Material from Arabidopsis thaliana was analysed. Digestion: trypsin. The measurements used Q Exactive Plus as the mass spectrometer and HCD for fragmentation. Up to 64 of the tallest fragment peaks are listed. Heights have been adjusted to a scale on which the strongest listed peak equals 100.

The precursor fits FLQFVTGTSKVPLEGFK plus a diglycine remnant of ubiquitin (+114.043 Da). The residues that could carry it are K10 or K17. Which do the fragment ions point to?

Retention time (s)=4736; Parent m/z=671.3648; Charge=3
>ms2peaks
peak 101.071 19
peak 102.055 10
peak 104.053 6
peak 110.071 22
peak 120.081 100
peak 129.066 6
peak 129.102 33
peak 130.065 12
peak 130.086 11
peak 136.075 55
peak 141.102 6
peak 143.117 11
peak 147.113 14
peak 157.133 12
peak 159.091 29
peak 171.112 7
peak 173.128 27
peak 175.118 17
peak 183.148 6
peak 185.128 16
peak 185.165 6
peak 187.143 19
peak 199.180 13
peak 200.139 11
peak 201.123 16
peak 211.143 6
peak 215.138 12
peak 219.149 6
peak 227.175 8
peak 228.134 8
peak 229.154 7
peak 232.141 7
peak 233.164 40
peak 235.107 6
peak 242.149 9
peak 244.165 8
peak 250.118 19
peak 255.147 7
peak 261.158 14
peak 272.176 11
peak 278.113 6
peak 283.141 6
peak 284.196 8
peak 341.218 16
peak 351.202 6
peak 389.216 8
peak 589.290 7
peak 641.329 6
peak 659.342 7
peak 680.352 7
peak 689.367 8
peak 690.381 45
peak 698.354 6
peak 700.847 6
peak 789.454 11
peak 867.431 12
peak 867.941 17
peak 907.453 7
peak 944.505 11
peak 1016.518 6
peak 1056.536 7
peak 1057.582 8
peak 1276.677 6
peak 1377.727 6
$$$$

K10 fits y1 at 147.113, y6 at 690.381 and y7 at 789.454; the alternative, K17, fails to. K10 is the site: FLQFVTGTSK[GG]VPLEGFK.

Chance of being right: 0.99
Ion assignments: 101.071 -> Imm-Q, 102.055 -> Imm-E, 120.081 -> Imm-F, 129.102 -> y1-18, 130.086 -> y1-17, 147.113 -> y1, 233.164 -> a2, 261.158 -> b2, 351.202 -> y3, 389.216 -> b3, 680.352 -> y12-18^2+, 689.367 -> y12^2+, 690.381 -> y6, 789.454 -> y7, 867.941 -> y15-17^2+, 1276.677 -> y11, 1377.727 -> y12